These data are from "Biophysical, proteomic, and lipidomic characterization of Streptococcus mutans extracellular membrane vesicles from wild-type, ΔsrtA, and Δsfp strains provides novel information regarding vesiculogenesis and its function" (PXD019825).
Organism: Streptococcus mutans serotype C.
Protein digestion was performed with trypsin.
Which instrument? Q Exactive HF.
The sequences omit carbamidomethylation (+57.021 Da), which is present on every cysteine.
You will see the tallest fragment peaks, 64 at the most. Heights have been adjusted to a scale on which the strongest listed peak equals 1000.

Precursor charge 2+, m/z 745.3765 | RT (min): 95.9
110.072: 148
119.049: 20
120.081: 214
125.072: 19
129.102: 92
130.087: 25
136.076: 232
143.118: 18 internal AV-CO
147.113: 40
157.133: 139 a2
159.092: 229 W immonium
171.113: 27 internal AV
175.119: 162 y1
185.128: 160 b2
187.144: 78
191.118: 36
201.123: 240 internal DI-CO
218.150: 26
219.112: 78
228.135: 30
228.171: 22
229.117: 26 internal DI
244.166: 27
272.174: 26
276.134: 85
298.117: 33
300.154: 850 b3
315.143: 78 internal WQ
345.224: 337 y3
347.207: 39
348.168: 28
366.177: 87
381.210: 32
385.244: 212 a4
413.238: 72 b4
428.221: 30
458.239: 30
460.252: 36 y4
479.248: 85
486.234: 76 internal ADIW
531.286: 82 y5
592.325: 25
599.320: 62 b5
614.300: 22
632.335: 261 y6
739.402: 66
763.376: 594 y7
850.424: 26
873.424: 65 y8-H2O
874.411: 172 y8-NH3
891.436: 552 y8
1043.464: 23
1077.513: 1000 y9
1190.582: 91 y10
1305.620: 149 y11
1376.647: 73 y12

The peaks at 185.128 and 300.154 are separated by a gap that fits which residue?
A residue mass of 115.027, that of aspartate (D), matches the observed gap of 115.026.

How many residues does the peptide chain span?
13 residues long.

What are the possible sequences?
IADIWQMTADAVR, probability 99%

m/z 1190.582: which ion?
Ion: y10. m/z: 1190.582. Corresponds to the last 10 residues (IWQMTADAVR), charge 1+.

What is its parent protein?
Carbamoyl phosphate synthase large chain (carB, Q8DUP3), residues 495 to 507.

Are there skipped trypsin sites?
Zero.

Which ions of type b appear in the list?
b2, b3, b4 and b5.